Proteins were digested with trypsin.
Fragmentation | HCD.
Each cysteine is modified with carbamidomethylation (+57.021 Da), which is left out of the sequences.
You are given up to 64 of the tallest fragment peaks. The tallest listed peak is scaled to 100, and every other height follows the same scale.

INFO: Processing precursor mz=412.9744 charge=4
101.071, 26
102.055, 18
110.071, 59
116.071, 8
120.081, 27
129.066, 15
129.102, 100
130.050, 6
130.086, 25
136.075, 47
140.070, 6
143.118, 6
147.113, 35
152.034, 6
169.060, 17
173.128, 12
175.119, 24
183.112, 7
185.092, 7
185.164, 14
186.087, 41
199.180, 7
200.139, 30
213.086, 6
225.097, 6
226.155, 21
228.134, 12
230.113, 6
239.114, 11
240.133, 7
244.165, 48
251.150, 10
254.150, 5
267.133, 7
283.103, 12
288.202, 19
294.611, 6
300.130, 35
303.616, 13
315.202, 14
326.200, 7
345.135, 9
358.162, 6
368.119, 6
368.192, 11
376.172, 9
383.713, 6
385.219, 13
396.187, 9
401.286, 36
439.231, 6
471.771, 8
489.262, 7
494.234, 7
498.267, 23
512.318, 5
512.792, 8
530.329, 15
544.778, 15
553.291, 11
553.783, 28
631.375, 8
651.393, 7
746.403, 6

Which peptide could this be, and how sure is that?
GQNLLQTQDHAKAPK - firm

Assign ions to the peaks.
129.102 -> y1-H2O, 110.071 -> immonium H, 244.165 -> y2, 186.087 -> b2, 147.113 -> y1, 300.130 -> b3, 553.783 -> y10-NH3 2+, 101.071 -> immonium Q, 130.086 -> y1-NH3, 498.267 -> y9 2+, 226.155 -> y2-H2O, 169.060 -> b2-NH3, 315.202 -> y3, 283.103 -> b3-NH3, 553.291 -> y10-H2O 2+, 396.187 -> b4-NH3, 651.393 -> y6, 326.200 -> y6 2+, 489.262 -> y9-H2O 2+, 439.231 -> y8-NH3 2+, 383.713 -> y7 2+